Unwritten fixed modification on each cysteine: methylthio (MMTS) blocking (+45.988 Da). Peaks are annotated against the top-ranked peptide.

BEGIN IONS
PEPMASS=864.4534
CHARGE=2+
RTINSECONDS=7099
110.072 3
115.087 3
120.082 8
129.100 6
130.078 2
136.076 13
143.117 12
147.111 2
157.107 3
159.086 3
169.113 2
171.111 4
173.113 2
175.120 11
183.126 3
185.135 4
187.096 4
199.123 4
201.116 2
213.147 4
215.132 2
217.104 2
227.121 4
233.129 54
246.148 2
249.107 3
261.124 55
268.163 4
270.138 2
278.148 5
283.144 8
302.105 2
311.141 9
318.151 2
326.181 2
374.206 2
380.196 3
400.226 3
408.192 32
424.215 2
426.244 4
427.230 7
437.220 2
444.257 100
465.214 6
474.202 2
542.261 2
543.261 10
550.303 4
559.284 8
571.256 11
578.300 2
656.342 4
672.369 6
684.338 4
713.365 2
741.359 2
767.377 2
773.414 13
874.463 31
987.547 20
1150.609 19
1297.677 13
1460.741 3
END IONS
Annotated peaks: 175.120 y1 +R; 444.257 y4 +PTA; 559.284 y5 +D; 672.369 y6 +L; 773.414 y7 +T; 874.463 y8 +T; 987.547 y9 +L; 1150.609 y10 +Y; 1297.677 y11 +F; 1460.741 y12 +Y; 171.111 b2 +GI; 268.163 b3 +P; 578.300 b5 +YF; 741.359 b6 +Y; 157.107 y1-H2O; 426.244 y4-H2O; 427.230 y4-NH3; 542.261 y5-NH3; 143.117 a2; 550.303 a5; 713.365 a6; 233.129 internal PY-CO; 261.124 internal PY; 283.144 internal YF-CO; 311.141 internal YF; 374.206 internal IPY; 408.192 internal PYF; 474.202 internal YFY; 571.256 internal PYFY; 684.338 internal PYFYL; 120.082 Imm-F; 136.076 Imm-Y
Putative peptide: GIPYFYLTTLDPTAR, probability 0.99
Modified residues: none; Molecular formula: C82H122N18O23; Monoisotopic mass: 1726.8930 Da; Explained intensity: 82%; Bonds covered: 11 of 14; Measured neutral mass: 1726.892 Da; Residues whose order the peaks leave open: G1-I2, P12-A14

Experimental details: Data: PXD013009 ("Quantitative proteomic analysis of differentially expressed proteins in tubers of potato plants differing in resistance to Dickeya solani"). The sample originates from Solanum tuberosum. Recorded for this sample: material: tuber tissue. The digest was prepared with trypsin. The instrument in this experiment was Q Exactive.